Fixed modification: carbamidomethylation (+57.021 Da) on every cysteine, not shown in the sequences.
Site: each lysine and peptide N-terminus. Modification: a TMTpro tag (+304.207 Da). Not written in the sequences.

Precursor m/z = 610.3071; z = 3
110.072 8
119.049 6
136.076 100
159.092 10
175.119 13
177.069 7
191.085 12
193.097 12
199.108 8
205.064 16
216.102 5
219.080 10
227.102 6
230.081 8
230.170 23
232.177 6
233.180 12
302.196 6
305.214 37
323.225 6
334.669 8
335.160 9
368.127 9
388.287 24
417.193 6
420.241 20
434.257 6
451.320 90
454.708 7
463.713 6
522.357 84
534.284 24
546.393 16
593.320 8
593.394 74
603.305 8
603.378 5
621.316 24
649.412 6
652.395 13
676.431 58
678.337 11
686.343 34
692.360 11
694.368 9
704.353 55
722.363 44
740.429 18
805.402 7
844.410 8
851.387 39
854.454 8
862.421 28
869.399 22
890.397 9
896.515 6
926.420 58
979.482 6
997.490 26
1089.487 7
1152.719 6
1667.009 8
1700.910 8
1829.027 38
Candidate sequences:
  DNSTM(+15.99)GYM(+15.99)AAK | very high
Mods: oxidation on M5 and oxidation on M8 | Monoisotopic mass: 1827.8992 Da | Share of listed intensity explained: 68% | Cleavages seen: 10 of 10 | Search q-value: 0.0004 | Species: Python bivittatus
Matched peaks:
451.320  y(1)
522.357  y(2)
593.394  y(3)
740.429  y(4)
420.241  b(1)
534.284  b(2)
621.316  b(3)
722.363  b(4)
869.399  b(5)
926.420  b(6)
1089.487  b(7)
676.431  y(4)-CH4SO
896.515  y(6)-CH4SO
603.305  b(3)-H2O
704.353  b(4)-H2O
805.402  b(5)-CH4SO
851.387  b(5)-H2O
862.421  b(6)-CH4SO
593.320  a(3)
694.368  a(4)
177.069  int(M(+15.99)G-CO)
191.085  int(M(+15.99)A-CO)
205.064  int(M(+15.99)G)
219.080  int(M(+15.99)A)
368.127  int(M(+15.99)GY)
136.076  imm(Y)
305.214  whole tag

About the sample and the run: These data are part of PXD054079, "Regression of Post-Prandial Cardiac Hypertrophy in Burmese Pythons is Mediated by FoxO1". The sample is from Python bivittatus. Conditions of this sample: material: heart ventricle tissue; mixed: pooled feeding timepoints (TMT multiplex). The protease used was trypsin. The instrument used was Q Exactive HF-X. These are deconvoluted peaks, so an ion of higher charge, the precursor included, can appear at its 1+ m/z.